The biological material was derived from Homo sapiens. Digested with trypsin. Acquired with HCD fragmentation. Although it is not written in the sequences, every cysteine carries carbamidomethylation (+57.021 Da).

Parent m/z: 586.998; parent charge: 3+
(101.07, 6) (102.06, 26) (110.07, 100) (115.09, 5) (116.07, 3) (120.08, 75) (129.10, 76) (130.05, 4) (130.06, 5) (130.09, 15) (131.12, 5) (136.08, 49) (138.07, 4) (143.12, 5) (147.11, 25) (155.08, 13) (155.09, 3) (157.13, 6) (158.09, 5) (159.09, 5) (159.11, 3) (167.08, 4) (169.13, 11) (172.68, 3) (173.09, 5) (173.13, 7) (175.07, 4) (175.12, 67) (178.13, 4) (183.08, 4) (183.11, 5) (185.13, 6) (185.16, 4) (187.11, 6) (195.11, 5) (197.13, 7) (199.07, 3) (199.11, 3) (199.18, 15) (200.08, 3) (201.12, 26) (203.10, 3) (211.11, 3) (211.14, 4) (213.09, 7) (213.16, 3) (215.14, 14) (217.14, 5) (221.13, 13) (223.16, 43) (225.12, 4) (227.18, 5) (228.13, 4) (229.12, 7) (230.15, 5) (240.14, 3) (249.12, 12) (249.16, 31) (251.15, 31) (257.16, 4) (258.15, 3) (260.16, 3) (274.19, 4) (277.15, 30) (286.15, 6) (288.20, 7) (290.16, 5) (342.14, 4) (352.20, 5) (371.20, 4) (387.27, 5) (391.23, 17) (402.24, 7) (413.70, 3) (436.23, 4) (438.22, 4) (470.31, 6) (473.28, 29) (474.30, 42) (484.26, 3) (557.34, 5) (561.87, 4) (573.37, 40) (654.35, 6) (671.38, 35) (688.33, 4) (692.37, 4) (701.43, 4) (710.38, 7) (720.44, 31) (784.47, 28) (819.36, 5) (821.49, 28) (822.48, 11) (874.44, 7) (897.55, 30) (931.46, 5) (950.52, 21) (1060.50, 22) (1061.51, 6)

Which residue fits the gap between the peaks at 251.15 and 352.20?
The gap equals 101.05 and corresponds to threonine (T), which has a residue mass of 101.05.

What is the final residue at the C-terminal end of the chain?
Arginine, symbol R.

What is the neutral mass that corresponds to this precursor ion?
1757.972 Da, where the mass equals 3 times (m/z − 1.00728).

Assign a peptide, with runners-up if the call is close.
* HITKTEVETFVSLVR - confident

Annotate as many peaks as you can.
102.06 (imm. E); 110.07 (imm. H); 120.08 (imm. F); 158.09 (y1-NH3+); 175.12 (y1+); 223.16 (a2+); 251.15 (b2+); 257.16 (y2-NH3+); 274.19 (y2+); 352.20 (b3+); 387.27 (y3+); 402.24 (y7-H2O++); 474.30 (y4+); 573.37 (y5+); 692.37 (b6-H2O+); 710.38 (b6+); 720.44 (y6+); 821.49 (y7+); 950.52 (y8+)

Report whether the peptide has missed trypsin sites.
1 missed, following K4.